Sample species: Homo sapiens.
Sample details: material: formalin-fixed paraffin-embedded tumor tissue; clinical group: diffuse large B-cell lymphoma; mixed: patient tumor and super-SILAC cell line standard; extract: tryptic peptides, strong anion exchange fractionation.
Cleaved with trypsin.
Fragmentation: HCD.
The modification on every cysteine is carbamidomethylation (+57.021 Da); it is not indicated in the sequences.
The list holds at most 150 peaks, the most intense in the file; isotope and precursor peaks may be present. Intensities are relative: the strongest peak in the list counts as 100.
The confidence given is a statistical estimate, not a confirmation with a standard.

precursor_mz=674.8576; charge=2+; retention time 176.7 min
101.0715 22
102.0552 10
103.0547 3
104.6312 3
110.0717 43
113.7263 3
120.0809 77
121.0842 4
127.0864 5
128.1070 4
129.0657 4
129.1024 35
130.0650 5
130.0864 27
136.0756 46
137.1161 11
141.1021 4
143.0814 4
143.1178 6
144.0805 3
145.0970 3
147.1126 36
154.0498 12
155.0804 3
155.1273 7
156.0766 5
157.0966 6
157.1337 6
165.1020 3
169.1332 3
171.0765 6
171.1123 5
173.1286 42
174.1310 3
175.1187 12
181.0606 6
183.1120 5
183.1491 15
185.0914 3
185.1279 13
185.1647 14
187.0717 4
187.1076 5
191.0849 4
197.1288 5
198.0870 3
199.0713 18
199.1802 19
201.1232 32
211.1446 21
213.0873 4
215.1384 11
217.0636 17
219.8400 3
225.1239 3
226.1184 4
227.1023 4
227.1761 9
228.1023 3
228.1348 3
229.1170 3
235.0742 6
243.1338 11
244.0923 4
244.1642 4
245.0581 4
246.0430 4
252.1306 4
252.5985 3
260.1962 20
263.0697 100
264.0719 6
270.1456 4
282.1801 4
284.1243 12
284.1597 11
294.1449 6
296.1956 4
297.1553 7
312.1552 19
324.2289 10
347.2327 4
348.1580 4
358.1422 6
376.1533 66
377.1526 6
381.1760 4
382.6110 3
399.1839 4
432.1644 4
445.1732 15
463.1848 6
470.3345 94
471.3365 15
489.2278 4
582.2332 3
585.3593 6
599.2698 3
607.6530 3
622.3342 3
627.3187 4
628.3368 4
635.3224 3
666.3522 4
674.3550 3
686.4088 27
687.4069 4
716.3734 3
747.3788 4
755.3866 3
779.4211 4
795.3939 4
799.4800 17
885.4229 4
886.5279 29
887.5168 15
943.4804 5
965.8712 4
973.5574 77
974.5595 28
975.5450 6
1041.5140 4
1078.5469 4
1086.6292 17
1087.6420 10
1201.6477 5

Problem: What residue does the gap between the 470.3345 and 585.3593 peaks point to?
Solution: Delta = 115.0248; match: aspartate (D) (residue mass 115.0269).

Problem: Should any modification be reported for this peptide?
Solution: Yes, list oxidation on M1.

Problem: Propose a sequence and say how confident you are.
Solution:
  M[Oxidation]DLSSITDPLIK (confident)

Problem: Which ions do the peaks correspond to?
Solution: [(147.1126, "y1"), (260.1962, "y2"), (470.3345, "y4"), (585.3593, "y5"), (686.4088, "y6"), (799.4800, "y7"), (886.5279, "y8"), (973.5574, "y9"), (1086.6292, "y10"), (263.0697, "b2"), (376.1533, "b3"), (463.1848, "b4"), (129.1024, "y1-H2O"), (130.0864, "y1-NH3"), (199.0713, "b2-CH4SO"), (245.0581, "b2-H2O"), (312.1552, "b3-CH4SO"), (358.1422, "b3-H2O"), (399.1839, "b4-CH4SO"), (445.1732, "b4-H2O"), (235.0742, "a2"), (348.1580, "a3"), (173.1286, "internal LS-CO"), (183.1120, "internal LS-H2O"), (183.1491, "internal PL-CO"), (185.0914, "internal DP-CO"), (197.1288, "internal IT-H2O"), (199.1802, "internal LI-CO"), (201.1232, "internal LS"), (211.1446, "internal PL"), (213.0873, "internal DP"), (215.1384, "internal IT"), (227.1761, "internal LI"), (229.1170, "internal DL"), (324.2289, "internal PLI"), (174.1310, "internal LS-CO isotope"), (264.0719, "b2 isotope"), (471.3365, "y4 isotope"), (687.4069, "y6 isotope"), (974.5595, "y9 isotope"), (1087.6420, "y10 isotope")]

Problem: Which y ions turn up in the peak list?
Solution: y1, y2, y4, y5, y6, y7, y8, y9 and y10.